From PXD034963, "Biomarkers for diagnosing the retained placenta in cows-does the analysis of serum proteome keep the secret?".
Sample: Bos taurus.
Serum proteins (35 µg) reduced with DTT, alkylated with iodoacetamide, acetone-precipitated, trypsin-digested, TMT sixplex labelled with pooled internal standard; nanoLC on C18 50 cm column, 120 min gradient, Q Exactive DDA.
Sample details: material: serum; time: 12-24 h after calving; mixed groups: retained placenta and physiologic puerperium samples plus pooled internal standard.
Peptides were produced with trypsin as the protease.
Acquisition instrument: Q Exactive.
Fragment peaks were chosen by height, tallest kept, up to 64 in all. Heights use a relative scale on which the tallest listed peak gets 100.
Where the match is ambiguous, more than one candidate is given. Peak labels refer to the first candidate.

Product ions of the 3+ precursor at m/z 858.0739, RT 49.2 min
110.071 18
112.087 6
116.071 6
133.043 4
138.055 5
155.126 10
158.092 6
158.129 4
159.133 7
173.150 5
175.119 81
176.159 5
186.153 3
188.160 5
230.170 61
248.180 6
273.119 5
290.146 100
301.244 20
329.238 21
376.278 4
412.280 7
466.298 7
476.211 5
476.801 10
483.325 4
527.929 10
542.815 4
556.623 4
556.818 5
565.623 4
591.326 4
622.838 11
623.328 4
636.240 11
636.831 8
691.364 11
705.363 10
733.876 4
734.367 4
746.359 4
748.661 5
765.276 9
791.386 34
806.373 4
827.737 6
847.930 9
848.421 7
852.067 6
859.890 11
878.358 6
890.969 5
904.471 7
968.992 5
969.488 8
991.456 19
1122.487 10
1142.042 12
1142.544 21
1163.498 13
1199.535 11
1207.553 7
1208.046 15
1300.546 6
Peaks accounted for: 110.07 = imm(H), 112.09 = imm(R-17), 133.04 = imm(C(cam)), 158.09 = y1-17, 175.12 = y1, 230.17 = cleaved tag, 273.12 = y2-17, 290.15 = y2, 301.24 = a1, 329.24 = b1, 412.28 = b3^2, 466.30 = b2, 476.21 = y4, 476.80 = b4^2, 556.82 = b5^2, 636.24 = y5, 636.83 = b6^2, 705.36 = b7^2, 733.88 = b8^2, 748.66 = y16^3, 765.28 = y6, 791.39 = b9^2, 847.93 = b10^2, 852.07 = parent-18^3, 878.36 = y7, 904.47 = b11^2, 968.99 = b12^2, 969.49 = b12^2+i, 991.46 = y8, 1122.49 = y16^2, 1142.04 = b15^2, 1142.54 = b15^2+i, 1163.50 = y10, 1199.54 = b16^2, 1300.55 = y11
Call: [+229.1629]-VHK[+229.1629]EC[+57.0215]C[+57.0215]HGDLLEC[+57.0215]ADDR
Probability correct: 99%
Next best: none found
Chemical formula: C99[13C]8H172N30[15N]2O35S3
Error: -1.4 ppm
Intensity explained: 76%
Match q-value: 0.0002
Protein match: Albumin (ALB, P02769)
Location: 264-280
Observed mass: 2571.200 Da